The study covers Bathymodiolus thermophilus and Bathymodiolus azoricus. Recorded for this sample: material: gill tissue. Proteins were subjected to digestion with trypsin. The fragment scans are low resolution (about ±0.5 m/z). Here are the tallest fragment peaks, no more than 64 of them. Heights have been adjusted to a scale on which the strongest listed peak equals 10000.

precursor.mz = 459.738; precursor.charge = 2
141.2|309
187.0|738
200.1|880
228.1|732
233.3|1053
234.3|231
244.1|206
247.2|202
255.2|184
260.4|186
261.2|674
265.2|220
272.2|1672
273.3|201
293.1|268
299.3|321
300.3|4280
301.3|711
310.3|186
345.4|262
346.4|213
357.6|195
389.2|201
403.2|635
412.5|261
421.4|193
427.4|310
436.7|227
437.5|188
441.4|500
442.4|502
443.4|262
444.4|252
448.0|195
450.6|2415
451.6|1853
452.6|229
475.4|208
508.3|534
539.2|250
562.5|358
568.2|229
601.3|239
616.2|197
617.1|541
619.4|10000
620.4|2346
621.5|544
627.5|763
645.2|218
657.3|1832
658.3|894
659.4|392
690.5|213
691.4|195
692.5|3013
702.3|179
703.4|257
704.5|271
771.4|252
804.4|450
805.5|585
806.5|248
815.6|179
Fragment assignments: 261.2 -> y3 +GGK; 619.4 -> y7; 805.5 -> y8 +W; 300.3 -> b2 +LW; 244.1 -> y3-NH3; 601.3 -> y7-H2O; 272.2 -> a2; 450.6 -> precursor-H2O++; 620.4 -> y7 isotope; 806.5 -> y8 isotope
Assignment: LWGSVDGGK
Reliability: 98%
Theoretical neutral mass: 917.4607 Da
Share of listed intensity explained: 48%
Cleavages seen: 3 of 8
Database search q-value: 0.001
Precursor neutral mass: 917.461 Da
Residues whose order the peaks leave open: G3-D6, G7-K9